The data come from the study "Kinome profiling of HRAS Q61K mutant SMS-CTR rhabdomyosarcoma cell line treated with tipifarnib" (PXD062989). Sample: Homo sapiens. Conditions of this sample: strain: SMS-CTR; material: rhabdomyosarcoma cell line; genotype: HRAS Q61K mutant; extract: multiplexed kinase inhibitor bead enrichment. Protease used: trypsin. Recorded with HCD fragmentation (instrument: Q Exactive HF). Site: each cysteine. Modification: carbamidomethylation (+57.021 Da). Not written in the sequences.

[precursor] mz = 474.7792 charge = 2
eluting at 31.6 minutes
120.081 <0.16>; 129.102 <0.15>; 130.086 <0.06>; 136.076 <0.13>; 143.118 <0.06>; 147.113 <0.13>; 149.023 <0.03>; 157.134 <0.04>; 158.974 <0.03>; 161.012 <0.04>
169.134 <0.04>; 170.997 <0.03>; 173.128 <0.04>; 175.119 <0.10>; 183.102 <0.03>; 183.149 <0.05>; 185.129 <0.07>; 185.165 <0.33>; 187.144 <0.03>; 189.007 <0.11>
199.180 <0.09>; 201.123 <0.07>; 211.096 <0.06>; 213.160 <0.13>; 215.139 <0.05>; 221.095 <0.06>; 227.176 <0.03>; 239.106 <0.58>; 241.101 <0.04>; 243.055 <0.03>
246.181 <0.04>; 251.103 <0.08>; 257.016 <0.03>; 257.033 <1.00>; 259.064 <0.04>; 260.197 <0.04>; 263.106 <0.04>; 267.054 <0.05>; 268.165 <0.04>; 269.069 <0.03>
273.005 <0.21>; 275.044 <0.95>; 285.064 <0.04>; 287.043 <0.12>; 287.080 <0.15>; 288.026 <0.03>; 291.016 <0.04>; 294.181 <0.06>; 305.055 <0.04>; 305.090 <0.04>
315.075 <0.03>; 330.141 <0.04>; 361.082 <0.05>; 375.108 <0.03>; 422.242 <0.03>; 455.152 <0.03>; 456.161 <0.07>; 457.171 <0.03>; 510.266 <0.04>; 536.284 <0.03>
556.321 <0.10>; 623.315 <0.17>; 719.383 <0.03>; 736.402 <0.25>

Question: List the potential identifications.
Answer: VLISNQFK
Match confidence: 99%
Next best: none in contention

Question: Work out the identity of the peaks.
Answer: 120.081 = imm(F), 129.102 = y1-H2O, 130.086 = y1-NH3, 147.113 = y1, 185.165 = a2, 213.160 = b2, 294.181 = y2, 330.141 = internal SNQ, 422.242 = y3, 536.284 = y4, 623.315 = y5, 736.402 = y6